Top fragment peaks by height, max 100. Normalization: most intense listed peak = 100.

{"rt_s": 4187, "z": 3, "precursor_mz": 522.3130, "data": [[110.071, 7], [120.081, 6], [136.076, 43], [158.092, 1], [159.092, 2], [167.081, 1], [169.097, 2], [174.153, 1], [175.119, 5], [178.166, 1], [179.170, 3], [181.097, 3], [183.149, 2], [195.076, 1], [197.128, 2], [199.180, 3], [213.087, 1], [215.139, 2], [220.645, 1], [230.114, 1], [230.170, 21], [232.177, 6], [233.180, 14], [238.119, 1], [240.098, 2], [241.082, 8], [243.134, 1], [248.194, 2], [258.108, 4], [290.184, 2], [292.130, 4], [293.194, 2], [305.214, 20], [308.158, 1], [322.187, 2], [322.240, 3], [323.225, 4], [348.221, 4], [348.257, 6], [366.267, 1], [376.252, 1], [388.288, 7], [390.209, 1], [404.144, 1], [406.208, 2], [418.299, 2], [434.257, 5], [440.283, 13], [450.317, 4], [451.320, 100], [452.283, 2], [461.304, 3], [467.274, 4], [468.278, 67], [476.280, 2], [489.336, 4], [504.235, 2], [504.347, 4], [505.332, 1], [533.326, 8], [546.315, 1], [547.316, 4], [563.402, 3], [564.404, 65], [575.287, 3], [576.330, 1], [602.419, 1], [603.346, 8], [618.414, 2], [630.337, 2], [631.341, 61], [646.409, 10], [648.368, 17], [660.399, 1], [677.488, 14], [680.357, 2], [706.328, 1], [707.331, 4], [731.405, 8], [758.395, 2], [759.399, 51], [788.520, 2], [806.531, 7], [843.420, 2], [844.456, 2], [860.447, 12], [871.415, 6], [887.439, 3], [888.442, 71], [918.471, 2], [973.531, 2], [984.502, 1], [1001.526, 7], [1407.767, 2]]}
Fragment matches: 451.320 (y1+ +K(tmtpro)) | 564.404 (y2+ +L) | 677.488 (y3+ +L) | 806.531 (y4+ +E) | 468.278 (b1+ +(tmtpro)-Y) | 631.341 (b2+ +Y) | 759.399 (b3+ +Q) | 888.442 (b4+ +E) | 1001.526 (b5+ +L) | 788.520 (y4-H2O+) | 871.415 (b4-NH3+) | 984.502 (b5-NH3+) | 440.283 (a1+) | 603.346 (a2+) | 731.405 (a3+) | 860.447 (a4+) | 973.531 (a5+) | 215.139 (internal-EL-CO) | 230.114 (internal-QE-CO) | 240.098 (internal-QE-H2O) | 243.134 (internal-EL) | 258.108 (internal-QE) | 292.130 (internal-YQ) | 136.076 (imm(Y)) | 305.214 (cleaved tag)
Possible peptides:
- (tmtpro)-YYQELLK(tmtpro) (almost certain)
Modifications: a TMTpro tag on the N-terminus and a TMTpro tag on K7 | Precursor mass error: +0.9 ppm | Intensity explained: 71% | Bond coverage: 6 of 6 | Source protein: Dystonin (Dst, A0A8I5ZQD4) | Protein positions: 1224-1230 | Order not shown by the fragments: none

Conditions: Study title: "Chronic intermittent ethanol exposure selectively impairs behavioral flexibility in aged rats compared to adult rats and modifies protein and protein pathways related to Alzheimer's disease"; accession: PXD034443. In terms of species, the sample is from Rattus norvegicus. Recorded for this sample: material: hippocampus; time: aged (70 weeks old at start); tmt mix: ethanol gavage and water gavage rats; fraction: 8. Protease for the digest: trypsin. Instrument for these spectra: Q Exactive HF.